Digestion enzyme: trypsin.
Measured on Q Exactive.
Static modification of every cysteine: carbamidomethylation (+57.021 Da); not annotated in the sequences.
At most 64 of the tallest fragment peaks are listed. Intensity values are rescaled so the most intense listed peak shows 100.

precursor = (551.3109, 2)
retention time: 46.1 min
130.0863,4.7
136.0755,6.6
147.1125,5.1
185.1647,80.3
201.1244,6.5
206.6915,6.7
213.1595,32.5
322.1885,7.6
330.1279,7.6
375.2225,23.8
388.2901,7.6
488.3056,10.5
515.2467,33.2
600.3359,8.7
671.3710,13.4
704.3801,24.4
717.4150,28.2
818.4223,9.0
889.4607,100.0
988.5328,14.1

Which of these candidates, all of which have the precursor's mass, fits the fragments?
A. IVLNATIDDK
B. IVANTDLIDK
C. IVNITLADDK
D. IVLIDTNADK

B fits best.

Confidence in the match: 0.99
Fragment assignments:
130.09 → y1-NH3
147.11 → y1
185.16 → a2
213.16 → b2
375.22 → y3
488.31 → y4
704.38 → y6
818.42 → y7
889.46 → y8
988.53 → y9